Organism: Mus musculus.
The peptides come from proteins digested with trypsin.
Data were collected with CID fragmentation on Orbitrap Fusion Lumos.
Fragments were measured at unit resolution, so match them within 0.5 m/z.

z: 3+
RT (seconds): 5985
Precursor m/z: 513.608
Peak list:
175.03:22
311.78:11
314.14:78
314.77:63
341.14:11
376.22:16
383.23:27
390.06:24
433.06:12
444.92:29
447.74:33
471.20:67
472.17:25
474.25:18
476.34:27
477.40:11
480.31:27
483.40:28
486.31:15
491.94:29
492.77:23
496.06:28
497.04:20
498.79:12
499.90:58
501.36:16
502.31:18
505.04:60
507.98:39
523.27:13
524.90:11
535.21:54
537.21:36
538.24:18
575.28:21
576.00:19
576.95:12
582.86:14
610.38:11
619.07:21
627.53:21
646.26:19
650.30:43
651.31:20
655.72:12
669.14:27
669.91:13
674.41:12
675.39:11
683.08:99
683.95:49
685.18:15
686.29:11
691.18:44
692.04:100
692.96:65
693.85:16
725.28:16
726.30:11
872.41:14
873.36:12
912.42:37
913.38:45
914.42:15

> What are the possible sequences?
(tmt)-C(cam)FIFDRPAQR - very strong, 99%

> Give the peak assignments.
175.03 [y1] | 314.14 [y5++] | 390.06 [b1] | 447.74 [b5-H2O++] | 471.20 [y4] | 472.17 [y4 isotope] | 507.98 [prec-H2O+++] | 535.21 [b6++] | 537.21 [b2] | 575.28 [y9++] | 619.07 [b8++] | 650.30 [b3] | 651.31 [b3 isotope] | 683.08 [b9++] | 912.42 [b5]

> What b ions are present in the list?
b1, b2, b3, b5, b6, b8 and b9.

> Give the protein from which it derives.
Guanylate-binding protein 2 (Gbp2, Q9Z0E6), residues 233 to 242.

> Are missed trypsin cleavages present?
There are none.

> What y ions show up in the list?
y1, y4, y5 and y9.